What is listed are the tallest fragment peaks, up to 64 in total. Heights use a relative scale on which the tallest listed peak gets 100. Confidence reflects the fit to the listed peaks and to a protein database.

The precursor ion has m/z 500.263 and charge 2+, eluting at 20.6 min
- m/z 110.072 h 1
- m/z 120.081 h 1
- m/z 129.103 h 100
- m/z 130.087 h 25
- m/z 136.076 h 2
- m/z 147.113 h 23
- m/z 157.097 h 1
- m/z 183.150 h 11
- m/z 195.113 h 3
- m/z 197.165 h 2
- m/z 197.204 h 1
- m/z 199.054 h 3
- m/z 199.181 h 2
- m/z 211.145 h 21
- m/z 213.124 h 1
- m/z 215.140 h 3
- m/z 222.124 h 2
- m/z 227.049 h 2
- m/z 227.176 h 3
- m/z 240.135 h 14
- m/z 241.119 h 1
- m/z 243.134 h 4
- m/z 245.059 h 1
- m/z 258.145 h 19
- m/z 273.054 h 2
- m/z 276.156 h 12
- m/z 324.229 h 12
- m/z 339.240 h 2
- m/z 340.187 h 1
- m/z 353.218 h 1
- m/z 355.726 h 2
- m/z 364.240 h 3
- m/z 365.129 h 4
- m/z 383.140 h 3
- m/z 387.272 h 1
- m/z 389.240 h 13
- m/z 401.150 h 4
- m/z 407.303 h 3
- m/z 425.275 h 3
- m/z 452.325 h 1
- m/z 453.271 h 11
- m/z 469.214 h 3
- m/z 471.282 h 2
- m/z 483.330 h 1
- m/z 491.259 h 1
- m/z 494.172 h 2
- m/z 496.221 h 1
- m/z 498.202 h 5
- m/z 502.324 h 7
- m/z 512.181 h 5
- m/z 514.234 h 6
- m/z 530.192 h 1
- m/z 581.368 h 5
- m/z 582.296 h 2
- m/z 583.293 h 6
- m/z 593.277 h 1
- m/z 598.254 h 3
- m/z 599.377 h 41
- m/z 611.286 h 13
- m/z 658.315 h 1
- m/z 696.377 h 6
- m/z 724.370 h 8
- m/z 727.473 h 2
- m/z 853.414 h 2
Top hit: C[Pyro-carbamidomethyl]ELPKLEK
Confidence: 0.40
Also possible: another sequence or form - 0.60
Fragment annotation:
- m/z 110.072 h 1 ion ?
- m/z 120.081 h 1 ion ?
- m/z 129.103 h 100 ion y1-H2O+
- m/z 130.087 h 25 ion y1-NH3+
- m/z 136.076 h 2 ion ?
- m/z 147.113 h 23 ion y1+
- m/z 157.097 h 1 ion ?
- m/z 183.150 h 11 ion ?
- m/z 195.113 h 3 ion ?
- m/z 197.165 h 2 ion ?
- m/z 197.204 h 1 ion ?
- m/z 199.054 h 3 ion ?
- m/z 199.181 h 2 ion ?
- m/z 211.145 h 21 ion ?
- m/z 213.124 h 1 ion ?
- m/z 215.140 h 3 ion ?
- m/z 222.124 h 2 ion ?
- m/z 227.049 h 2 ion ?
- m/z 227.176 h 3 ion ?
- m/z 240.135 h 14 ion ?
- m/z 241.119 h 1 ion ?
- m/z 243.134 h 4 ion ?
- m/z 245.059 h 1 ion a2+
- m/z 258.145 h 19 ion y2-H2O+
- m/z 273.054 h 2 ion b2+
- m/z 276.156 h 12 ion y2+
- m/z 324.229 h 12 ion ?
- m/z 339.240 h 2 ion internal LPK
- m/z 340.187 h 1 ion internal ELP
- m/z 353.218 h 1 ion ?
- m/z 355.726 h 2 ion y6-NH3++
- m/z 364.240 h 3 ion y6++
- m/z 365.129 h 4 ion ?
- m/z 383.140 h 3 ion ?
- m/z 387.272 h 1 ion ?
- m/z 389.240 h 13 ion y3+
- m/z 401.150 h 4 ion ?
- m/z 407.303 h 3 ion ?
- m/z 425.275 h 3 ion ?
- m/z 452.325 h 1 ion internal LPKL
- m/z 453.271 h 11 ion ?
- m/z 469.214 h 3 ion ?
- m/z 471.282 h 2 ion ?
- m/z 483.330 h 1 ion ?
- m/z 491.259 h 1 ion prec-H2O++
- m/z 494.172 h 2 ion ?
- m/z 496.221 h 1 ion ?
- m/z 498.202 h 5 ion ?
- m/z 502.324 h 7 ion ?
- m/z 512.181 h 5 ion ?
- m/z 514.234 h 6 ion ?
- m/z 530.192 h 1 ion ?
- m/z 581.368 h 5 ion ?
- m/z 582.296 h 2 ion ?
- m/z 583.293 h 6 ion a5+
- m/z 593.277 h 1 ion b5-H2O+
- m/z 598.254 h 3 ion ?
- m/z 599.377 h 41 ion ?
- m/z 611.286 h 13 ion b5+
- m/z 658.315 h 1 ion ?
- m/z 696.377 h 6 ion a6+
- m/z 724.370 h 8 ion b6+
- m/z 727.473 h 2 ion y6+
- m/z 853.414 h 2 ion b7+

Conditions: The biological material was derived from Homo sapiens. Recorded for this sample: material: sputum. Digestion protease: trypsin. MS instrument: Q Exactive HF.